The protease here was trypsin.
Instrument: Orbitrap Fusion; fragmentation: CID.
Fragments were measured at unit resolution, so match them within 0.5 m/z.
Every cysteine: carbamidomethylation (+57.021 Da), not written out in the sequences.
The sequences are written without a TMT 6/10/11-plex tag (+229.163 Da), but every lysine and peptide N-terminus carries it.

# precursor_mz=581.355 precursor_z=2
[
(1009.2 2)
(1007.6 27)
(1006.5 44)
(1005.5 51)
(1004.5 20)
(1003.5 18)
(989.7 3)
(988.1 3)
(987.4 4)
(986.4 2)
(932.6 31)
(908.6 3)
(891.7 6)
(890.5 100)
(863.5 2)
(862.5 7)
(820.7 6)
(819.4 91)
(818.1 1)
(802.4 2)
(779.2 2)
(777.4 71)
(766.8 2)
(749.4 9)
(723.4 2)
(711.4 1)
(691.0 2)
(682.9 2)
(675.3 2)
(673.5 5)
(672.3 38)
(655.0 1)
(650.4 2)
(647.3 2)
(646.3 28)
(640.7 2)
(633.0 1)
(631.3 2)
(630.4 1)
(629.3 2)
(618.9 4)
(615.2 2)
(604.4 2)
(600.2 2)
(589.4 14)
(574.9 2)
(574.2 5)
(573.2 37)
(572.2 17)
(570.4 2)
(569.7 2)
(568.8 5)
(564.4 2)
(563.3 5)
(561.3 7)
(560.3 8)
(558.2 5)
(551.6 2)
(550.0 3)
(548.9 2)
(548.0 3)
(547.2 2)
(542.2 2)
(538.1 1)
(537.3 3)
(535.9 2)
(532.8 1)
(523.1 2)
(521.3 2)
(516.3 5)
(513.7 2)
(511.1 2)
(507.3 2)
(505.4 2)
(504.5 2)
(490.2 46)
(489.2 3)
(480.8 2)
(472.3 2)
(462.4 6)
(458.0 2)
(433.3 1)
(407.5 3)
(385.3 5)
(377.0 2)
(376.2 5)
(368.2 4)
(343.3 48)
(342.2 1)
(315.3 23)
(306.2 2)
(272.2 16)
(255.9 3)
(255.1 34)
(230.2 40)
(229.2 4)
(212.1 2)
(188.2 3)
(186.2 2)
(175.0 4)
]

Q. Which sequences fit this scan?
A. LFVGMLPR
Confidence: almost certain, 99%
Alternative assignments: none found

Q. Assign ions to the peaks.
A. 890.5 (b(6)), 819.4 (y(7)), 777.4 (b(5)), 343.3 (b(1)), 490.2 (b(2)), 672.3 (y(6)), 573.2 (y(5)), 255.1 (y(2)-NH3), 646.3 (b(4)), 315.3 (a(1)), 572.2 (precursor-H2O++), 272.2 (y(2)), 589.4 (b(3)), 749.4 (a(5)), 862.5 (a(6)), 462.4 (a(2)), 516.3 (y(4)), 385.3 (y(3)), 673.5 (y(6) M+1), 574.2 (y(5) M+1), 175.0 (y(1)), 368.2 (y(3)-NH3), 647.3 (b(4) M+1), 472.3 (b(2)-H2O)

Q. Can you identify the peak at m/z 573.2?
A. m/z 573.2 is assigned as y(5), that is, the last 5 residues (GMLPR), charge 1+.

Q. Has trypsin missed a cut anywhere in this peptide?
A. No missed sites.